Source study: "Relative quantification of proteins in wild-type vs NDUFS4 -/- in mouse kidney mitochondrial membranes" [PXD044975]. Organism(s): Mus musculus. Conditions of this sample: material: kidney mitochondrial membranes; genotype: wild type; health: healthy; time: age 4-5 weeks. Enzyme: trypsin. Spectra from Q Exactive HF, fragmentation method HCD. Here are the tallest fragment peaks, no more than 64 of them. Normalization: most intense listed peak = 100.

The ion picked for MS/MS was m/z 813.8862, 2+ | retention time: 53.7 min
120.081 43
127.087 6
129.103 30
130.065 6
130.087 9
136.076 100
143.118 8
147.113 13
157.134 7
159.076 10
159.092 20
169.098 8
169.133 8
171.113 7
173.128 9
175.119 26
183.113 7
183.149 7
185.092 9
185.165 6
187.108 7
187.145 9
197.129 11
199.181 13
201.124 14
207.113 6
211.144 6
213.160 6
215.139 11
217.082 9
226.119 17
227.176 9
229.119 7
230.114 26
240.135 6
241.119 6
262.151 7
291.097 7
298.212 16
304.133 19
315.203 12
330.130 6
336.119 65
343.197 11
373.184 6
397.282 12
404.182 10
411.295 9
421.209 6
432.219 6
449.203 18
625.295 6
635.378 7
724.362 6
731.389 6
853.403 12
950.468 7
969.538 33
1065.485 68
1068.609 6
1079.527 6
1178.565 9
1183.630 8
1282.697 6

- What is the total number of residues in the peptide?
  A total of 14 residues.

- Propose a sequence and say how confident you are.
  DGYLLPDEVFSESR, 99%

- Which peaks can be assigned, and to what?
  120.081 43 Imm-F
127.087 6 unassigned
129.103 30 unassigned
130.065 6 unassigned
130.087 9 unassigned
136.076 100 Imm-Y
143.118 8 unassigned
147.113 13 unassigned
157.134 7 unassigned
159.076 10 unassigned
159.092 20 unassigned
169.098 8 unassigned
169.133 8 unassigned
171.113 7 unassigned
173.128 9 unassigned
175.119 26 y(1)
183.113 7 unassigned
183.149 7 LP-CO internal
185.092 9 unassigned
185.165 6 unassigned
187.108 7 unassigned
187.145 9 unassigned
197.129 11 unassigned
199.181 13 LL-CO internal
201.124 14 EV-CO internal
207.113 6 unassigned
211.144 6 LP internal
213.160 6 unassigned
215.139 11 unassigned
217.082 9 SE internal
226.119 17 unassigned
227.176 9 LL internal
229.119 7 EV internal
230.114 26 unassigned
240.135 6 unassigned
241.119 6 unassigned
262.151 7 y(2)
291.097 7 unassigned
298.212 16 unassigned
304.133 19 unassigned
315.203 12 unassigned
330.130 6 unassigned
336.119 65 b(3)
343.197 11 unassigned
373.184 6 y(3)-H2O
397.282 12 unassigned
404.182 10 unassigned
411.295 9 unassigned
421.209 6 a(4)
432.219 6 unassigned
449.203 18 b(4)
625.295 6 y(5)
635.378 7 unassigned
724.362 6 y(6)
731.389 6 unassigned
853.403 12 y(7)
950.468 7 unassigned
969.538 33 unassigned
1065.485 68 y(9)
1068.609 6 unassigned
1079.527 6 unassigned
1178.565 9 y(10)
1183.630 8 unassigned
1282.697 6 unassigned

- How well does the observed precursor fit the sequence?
  A theoretical m/z of 813.8859 puts the error at +0.3 ppm.

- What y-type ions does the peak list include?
  y1, y2, y5, y6, y7, y9 and y10.

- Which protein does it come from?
  Chloride intracellular channel protein (Clic5, A0A668KLB7), residues 76 to 89.

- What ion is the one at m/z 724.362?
  m/z 724.362 is assigned as y(6), that is, the last 6 residues (VFSESR), charge 1+.